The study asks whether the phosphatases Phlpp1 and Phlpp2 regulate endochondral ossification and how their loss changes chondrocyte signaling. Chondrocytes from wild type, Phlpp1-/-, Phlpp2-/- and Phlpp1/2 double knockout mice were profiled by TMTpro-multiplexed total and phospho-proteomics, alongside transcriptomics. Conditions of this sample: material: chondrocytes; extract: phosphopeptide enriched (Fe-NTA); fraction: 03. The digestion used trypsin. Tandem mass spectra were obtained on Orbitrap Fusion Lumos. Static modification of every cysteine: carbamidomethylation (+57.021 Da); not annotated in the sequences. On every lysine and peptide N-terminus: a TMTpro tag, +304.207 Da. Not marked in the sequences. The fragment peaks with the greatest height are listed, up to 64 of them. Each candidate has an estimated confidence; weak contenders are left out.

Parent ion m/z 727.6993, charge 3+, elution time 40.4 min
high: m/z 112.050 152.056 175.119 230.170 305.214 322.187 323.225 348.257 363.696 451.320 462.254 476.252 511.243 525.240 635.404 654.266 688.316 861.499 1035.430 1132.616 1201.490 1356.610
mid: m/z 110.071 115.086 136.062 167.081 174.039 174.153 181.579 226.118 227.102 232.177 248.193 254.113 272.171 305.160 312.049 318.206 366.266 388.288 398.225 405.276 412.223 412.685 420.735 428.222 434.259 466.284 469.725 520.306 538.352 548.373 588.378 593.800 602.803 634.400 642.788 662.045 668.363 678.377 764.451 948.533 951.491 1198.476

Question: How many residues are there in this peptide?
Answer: Length: 14 residues.

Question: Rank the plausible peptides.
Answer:
1. QSHS[Phospho]PQPSSPEPSK - 98%

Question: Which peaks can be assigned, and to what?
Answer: 635.404 y3+; 451.320 y1+; 305.214 whole tag; 861.499 y5+; 476.252 b6-H3PO4++; 525.240 b6++; 363.696 b4-H3PO4++; 1132.616 y8+; 318.206 y3++; 538.352 y2+; 412.685 b4++; 110.071 imm(H); 948.533 y6+; 412.223 b5-H3PO4++; 520.306 b2+; 951.491 b6-H3PO4+; 405.276 a1+; 764.451 y4+

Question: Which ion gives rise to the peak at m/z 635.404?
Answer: m/z 635.404 is assigned as y3+, that is, the last 3 residues (PSK), charge 1+.

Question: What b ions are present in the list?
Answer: b2, b4 and b6.

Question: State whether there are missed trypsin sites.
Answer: None present.

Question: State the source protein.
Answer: Junctophilin-1 (Jph1, Q9ET80), residues 472 to 485.